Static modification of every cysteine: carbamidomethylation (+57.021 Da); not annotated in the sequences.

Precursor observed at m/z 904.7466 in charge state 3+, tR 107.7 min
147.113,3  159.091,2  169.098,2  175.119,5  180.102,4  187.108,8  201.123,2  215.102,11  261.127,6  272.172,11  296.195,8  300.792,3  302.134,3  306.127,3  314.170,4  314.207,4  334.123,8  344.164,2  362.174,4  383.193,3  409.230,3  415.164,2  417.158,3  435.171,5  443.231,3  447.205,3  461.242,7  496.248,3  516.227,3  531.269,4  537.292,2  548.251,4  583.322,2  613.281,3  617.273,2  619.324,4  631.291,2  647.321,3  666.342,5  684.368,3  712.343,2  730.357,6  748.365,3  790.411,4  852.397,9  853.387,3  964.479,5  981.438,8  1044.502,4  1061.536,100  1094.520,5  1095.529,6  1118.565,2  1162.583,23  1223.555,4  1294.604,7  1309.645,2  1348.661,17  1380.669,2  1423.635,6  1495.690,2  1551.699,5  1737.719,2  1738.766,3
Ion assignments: 175.119 is y1, 272.172 is y2, 409.230 is y3, 537.292 is y4, 852.397 is y7, 981.438 is y8, 1094.520 is y9, 1223.555 is y10, 1294.604 is y11, 1423.635 is y12, 1551.699 is y13, 215.102 is b2, 314.170 is b3, 383.193 is b4-H2O, 187.108 is a2, 302.134 is internal DVS, 159.091 is W immonium, 1095.529 is y9 M+1
Candidate: VDVSMDGGLTWQEAELEGEEQHPR, very high
Mods: none; Error: +1.7 ppm; Share of listed intensity explained: 26%; Protein: Sulfite oxidase, mitochondrial (Suox, Q07116); Location: 461-484; Organism: Rattus norvegicus

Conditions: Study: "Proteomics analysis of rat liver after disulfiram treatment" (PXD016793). Origin (species): Rattus norvegicus. Experimental condition: strain: Sprague-Dawley; material: liver; treatment: disulfiram; dose: 100 mg/kg body weight; medium: standard diet; time: 12 weeks. Enzyme: trypsin. Instrument = Q Exactive; fragmentation = HCD.